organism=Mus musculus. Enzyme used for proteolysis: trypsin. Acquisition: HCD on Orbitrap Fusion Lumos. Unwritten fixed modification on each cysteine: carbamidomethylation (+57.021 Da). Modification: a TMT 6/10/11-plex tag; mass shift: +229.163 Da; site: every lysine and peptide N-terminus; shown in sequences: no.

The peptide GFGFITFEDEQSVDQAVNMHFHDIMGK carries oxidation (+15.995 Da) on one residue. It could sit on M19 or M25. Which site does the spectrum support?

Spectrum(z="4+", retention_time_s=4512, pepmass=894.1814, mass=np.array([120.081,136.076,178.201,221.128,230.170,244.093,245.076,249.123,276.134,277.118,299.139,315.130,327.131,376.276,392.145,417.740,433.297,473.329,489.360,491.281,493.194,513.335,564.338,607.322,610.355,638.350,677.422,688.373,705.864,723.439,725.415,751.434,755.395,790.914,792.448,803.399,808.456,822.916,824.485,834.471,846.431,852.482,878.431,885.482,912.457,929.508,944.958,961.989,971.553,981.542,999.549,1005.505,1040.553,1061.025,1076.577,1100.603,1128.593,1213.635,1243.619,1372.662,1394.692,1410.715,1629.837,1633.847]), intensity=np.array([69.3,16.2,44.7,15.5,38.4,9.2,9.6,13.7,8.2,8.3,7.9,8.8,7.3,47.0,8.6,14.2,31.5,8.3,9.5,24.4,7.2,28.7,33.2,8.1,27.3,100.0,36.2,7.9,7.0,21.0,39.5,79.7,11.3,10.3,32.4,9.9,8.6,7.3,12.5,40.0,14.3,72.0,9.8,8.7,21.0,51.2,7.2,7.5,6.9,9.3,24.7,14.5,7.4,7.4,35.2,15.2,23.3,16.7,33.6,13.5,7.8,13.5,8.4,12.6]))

ion(s): y4 at 677.422, y6 at 929.508 and y7 at 1076.577 | fits: M19 | does not fit: M25. The site is M19, that is, GFGFITFEDEQSVDQAVNM[Oxidation]HFHDIMGK.

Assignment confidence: confident
Peak assignments: y1 (376.276), y2 (433.297), y3 (564.338), y4 (677.422), y5 (792.448), y6 (929.508), y7 (1076.577), y8 (1213.635), y8²⁺ (607.322), y12²⁺ (822.916), b3 (491.281), b4 (638.350), b5 (751.434), b6 (852.482), b7 (999.549), b8 (1128.593), b9 (1243.619), b10 (1372.662), y10-CH4SO (1410.715), y12-CH4SO²⁺ (790.914), y13-NH3²⁺ (878.431), b6-H2O (834.471), b7-H2O (981.542), a4 (610.355), a5 (723.439), a6 (824.485), a7 (971.553), a8 (1100.603), int. TF-CO (221.128), int. DQ (244.093), int. ED (245.076), int. TF (249.123), int. FE (277.118), int. DQA (315.130), int. FED (392.145), int. TFED (493.194), immonium F (120.081), whole tag (230.170)